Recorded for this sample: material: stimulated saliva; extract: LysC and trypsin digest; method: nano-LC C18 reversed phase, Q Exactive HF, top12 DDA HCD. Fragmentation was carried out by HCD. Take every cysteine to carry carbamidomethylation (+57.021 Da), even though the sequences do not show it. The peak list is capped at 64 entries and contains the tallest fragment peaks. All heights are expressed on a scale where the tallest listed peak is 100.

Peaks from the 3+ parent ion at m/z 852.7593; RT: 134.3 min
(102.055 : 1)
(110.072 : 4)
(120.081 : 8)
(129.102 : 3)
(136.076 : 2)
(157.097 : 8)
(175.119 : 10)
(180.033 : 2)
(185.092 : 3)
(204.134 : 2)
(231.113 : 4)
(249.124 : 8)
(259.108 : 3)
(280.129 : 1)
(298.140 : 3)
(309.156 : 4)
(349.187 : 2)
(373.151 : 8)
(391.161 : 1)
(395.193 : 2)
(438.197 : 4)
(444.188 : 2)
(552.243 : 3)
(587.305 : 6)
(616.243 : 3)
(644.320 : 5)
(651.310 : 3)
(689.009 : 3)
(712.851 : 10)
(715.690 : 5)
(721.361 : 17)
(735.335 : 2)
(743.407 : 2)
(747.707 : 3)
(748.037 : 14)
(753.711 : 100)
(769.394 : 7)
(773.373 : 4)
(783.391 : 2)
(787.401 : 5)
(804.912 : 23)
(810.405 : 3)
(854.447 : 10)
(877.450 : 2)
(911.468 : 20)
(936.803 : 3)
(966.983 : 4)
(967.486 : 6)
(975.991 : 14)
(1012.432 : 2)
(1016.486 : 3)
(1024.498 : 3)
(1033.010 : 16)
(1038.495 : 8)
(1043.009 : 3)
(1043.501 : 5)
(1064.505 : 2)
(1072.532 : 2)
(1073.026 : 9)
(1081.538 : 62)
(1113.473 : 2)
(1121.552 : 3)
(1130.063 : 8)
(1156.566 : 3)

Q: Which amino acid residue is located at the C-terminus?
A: Arginine [R].

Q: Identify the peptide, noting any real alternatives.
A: (pyro)-QVSPPNENVAIHNPFRPWWER, confident

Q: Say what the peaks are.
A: 753.711 is y18+++, 1081.538 is y17++, 804.912 is y12++, 911.468 is y14++, 1033.010 is y16++, 975.991 is y15++, 175.119 is y1, 854.447 is y13++, 712.851 is y10++, 1073.026 is y17-NH3++, 1130.063 is y18++, 157.097 is int SP-CO, 120.081 is imm(F), 769.394 is y11++, 967.486 is y15-H2O++ iso1, 587.305 is y8++, 644.320 is y9++, 110.072 is imm(H), 309.156 is int PPN, 966.983 is y15-H2O++, 438.197 is int PPNE, 773.373 is y5, 185.092 is int SP, 1121.552 is y18-NH3++, 298.140 is b3, 1024.498 is y16-NH3++, 1156.566 is y8-NH3, 651.310 is int PPNENV, 552.243 is int PPNEN, 735.335 is b7, 395.193 is b4, 1072.532 is y17-H2O++, 102.055 is imm(E), 280.129 is b3-H2O